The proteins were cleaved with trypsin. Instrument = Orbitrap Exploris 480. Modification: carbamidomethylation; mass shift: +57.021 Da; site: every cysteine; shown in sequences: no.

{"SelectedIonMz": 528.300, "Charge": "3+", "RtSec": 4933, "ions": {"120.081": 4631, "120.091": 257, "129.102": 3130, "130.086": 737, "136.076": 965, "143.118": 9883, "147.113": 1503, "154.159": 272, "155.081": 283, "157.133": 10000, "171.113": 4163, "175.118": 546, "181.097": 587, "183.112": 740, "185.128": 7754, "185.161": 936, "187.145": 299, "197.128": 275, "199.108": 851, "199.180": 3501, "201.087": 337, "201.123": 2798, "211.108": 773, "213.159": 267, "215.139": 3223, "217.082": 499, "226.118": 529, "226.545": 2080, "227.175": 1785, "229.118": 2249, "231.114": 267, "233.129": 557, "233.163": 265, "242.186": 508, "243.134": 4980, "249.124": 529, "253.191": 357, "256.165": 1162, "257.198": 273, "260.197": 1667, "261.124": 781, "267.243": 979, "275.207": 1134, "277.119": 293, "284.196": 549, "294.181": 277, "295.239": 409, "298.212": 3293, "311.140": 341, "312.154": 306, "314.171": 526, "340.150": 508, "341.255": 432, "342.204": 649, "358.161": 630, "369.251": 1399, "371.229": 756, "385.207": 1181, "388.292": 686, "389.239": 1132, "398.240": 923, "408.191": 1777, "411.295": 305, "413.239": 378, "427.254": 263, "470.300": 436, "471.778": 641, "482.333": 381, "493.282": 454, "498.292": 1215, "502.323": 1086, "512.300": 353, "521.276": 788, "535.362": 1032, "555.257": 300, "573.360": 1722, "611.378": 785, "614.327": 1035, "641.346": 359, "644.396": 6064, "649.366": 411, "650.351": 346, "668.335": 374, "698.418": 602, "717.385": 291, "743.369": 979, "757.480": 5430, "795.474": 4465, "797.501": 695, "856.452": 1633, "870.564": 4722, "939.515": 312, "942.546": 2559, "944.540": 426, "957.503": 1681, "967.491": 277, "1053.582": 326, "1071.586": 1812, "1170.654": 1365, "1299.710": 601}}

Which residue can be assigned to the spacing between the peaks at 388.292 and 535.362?
A difference of 147.070 is observed; it matches phenylalanine (F), residue mass 147.068.

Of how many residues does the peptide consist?
Peptide length = 13 residues.

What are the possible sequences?
AVIEVEFPYFIKK (confident, 99%)

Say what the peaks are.
Imm-F: 120.081
y1-H2O: 129.102
y1-NH3: 130.086
Imm-Y: 136.076
a2: 143.118
y1: 147.113
b2: 171.113
y2-H2O: 257.198
y2: 275.207
b3: 284.196
EVE-H2O internal: 340.150
VIE internal: 342.204
EVE internal: 358.161
y3: 388.292
y6^2: 398.240
FPY internal: 408.191
b4: 413.239
y7^2: 471.778
b5: 512.300
PYFI internal: 521.276
y4: 535.362
FPYF internal: 555.257
b6: 641.346
PYFIK internal: 649.366
y10^2: 650.351
y5: 698.418
y6: 795.474
y7: 942.546
y8-H2O: 1053.582
y8: 1071.586
y9: 1170.654
y10: 1299.710
Another precursor seems to contribute: AIILAAIELK [z=2] - b2 185.128, y2 260.197, b3 298.212, y3 389.239, b4 411.295, b5 482.333, y4 502.323, y5 573.360, y6 644.396, y7 757.480, y8 870.564